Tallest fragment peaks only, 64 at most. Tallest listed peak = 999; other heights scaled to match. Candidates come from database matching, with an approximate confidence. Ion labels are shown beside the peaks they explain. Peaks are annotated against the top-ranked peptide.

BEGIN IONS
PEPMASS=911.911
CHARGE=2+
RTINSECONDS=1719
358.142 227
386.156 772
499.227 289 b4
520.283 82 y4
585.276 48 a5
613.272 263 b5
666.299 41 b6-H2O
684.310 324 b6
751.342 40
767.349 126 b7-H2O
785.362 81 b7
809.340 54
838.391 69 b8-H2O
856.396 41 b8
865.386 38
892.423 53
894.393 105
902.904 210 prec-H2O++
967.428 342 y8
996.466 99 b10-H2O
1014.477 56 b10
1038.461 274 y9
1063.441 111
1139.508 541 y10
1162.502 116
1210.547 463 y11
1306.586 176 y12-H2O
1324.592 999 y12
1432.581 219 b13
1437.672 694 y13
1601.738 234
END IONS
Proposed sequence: [Formyl]-GHYLNATAGTC[Carbamidomethyl]EEMIK (45%); or [Formyl]-GHYLNATAGTC[Carbamidomethyl]EEMLK (45%)
The I/L forms fit the peaks equally well.
Neutral mass: 1821.807 Da

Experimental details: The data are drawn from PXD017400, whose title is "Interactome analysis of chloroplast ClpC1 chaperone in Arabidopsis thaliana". The material is from Arabidopsis thaliana. In vivo substrate trapping of the chloroplast chaperone CLPC1 in Arabidopsis thaliana. Rosette leaf extracts from plants expressing STREPII-tagged CLPC1 wild type or a Walker B trap mutant were affinity purified and analysed by gel-slice LC-MS/MS to find enriched interactors. Digestion of the proteins employed trypsin. Instrument: Q Exactive.